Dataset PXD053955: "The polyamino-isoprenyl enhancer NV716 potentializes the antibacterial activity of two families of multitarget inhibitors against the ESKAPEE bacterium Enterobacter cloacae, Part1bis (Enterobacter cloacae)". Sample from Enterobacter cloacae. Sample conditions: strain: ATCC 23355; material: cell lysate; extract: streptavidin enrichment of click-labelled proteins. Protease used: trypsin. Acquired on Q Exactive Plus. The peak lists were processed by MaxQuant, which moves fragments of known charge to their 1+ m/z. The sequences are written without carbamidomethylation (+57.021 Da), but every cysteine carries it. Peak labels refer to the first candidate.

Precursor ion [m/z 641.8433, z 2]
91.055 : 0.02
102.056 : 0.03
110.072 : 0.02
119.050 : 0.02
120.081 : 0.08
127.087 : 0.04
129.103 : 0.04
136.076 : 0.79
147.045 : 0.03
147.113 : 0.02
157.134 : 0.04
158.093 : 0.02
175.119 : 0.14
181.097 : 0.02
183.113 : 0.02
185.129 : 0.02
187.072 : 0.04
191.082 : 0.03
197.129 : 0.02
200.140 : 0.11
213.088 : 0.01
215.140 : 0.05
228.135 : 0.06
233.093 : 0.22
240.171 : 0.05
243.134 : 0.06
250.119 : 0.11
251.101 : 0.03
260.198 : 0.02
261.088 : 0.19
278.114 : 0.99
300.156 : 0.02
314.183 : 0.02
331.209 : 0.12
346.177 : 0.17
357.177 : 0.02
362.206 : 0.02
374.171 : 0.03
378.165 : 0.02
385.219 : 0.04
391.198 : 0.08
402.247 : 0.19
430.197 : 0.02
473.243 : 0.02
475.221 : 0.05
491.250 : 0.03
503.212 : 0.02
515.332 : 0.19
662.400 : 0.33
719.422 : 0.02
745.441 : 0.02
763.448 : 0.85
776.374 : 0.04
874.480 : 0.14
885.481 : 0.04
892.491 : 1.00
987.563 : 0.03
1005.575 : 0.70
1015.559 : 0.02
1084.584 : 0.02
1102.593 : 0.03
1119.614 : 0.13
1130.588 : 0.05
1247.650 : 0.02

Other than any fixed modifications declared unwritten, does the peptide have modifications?
Nope.

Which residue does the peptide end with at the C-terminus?
Arginine, i.e. R.

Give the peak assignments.
m/z 175.12: y1 +R
m/z 331.21: y3 +GV
m/z 402.25: y4 +A
m/z 515.33: y5 +L
m/z 662.40: y6 +F
m/z 763.45: y7 +T
m/z 892.49: y8 +E
m/z 1005.58: y9 +I
m/z 1119.61: y10 +N
m/z 278.11: b2 +YN
m/z 391.20: b3 +I
m/z 158.09: y1-NH3
m/z 314.18: y3-NH3
m/z 385.22: y4-NH3
m/z 745.44: y7-H2O
m/z 874.48: y8-H2O
m/z 987.56: y9-H2O
m/z 1102.59: y10-NH3
m/z 261.09: b2-NH3
m/z 374.17: b3-NH3
m/z 503.21: b4-NH3
m/z 250.12: a2
m/z 157.13: LA-CO internal
m/z 185.13: LA internal
m/z 200.14: NI-CO internal
m/z 215.14: IE-CO internal
m/z 228.14: NI internal
m/z 243.13: IE internal
m/z 357.18: NIE internal
m/z 362.21: TFL internal
m/z 378.17: ETF internal
m/z 491.25: IETF internal
m/z 102.06: imm. E
m/z 120.08: imm. F
m/z 136.08: imm. Y

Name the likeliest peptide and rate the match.
- YNIETFLAGVR | 0.99